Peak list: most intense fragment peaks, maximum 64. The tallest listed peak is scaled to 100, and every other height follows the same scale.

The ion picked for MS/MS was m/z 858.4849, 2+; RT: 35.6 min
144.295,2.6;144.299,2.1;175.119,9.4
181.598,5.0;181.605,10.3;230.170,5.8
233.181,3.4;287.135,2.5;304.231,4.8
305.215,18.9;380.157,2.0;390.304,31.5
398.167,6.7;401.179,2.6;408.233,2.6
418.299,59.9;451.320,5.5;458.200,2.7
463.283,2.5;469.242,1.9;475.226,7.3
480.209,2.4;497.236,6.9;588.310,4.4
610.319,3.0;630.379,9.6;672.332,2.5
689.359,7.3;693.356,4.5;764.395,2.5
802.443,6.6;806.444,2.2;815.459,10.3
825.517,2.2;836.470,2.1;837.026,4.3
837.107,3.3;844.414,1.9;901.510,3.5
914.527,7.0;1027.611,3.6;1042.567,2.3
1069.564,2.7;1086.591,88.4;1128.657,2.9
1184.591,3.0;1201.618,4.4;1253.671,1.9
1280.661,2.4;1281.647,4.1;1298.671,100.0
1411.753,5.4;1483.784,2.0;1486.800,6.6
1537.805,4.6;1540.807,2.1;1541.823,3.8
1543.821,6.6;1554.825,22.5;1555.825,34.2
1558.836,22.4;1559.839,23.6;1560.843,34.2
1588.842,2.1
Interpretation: [+304.2071]-LPDGQVITIGNER 99%
Modified residues: a TMTpro tag on the N-terminus
Formula: C68[13C]7H127N19[15N]2O24
Backbone bonds with an ion: 9 of 12
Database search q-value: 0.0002
Observed mass: 1714.955 Da
Specificity: one end was not made by the enzyme
Residues whose order the peaks leave open: G4-Q5, G10-E12
What each peak is: 175.119 y_1, 287.135 y_2-NH3, 305.215 intact tag, 390.304 a_1, 398.167 internal-PDGQ, 401.179 y_3-NH3, 418.299 b_1, 458.200 y_4-NH3, 475.226 y_4, 497.236 internal-PDGQV, 588.310 y_5, 610.319 internal-PDGQVI, 630.379 b_3, 672.332 y_6-NH3, 689.359 y_6, 802.443 y_7, 815.459 b_5, 901.510 y_8, 914.527 b_6, 1027.611 b_7, 1069.564 y_10-NH3, 1086.591 y_10, 1128.657 b_8, 1184.591 y_11-NH3, 1201.618 y_11, 1280.661 y_12-H2O, 1281.647 y_12-NH3, 1298.671 y_12

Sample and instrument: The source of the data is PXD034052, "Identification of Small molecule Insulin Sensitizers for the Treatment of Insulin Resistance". Source species: Mus musculus. Peptides were generated by digestion with trypsin. Run on Orbitrap Eclipse, fragmented with HCD.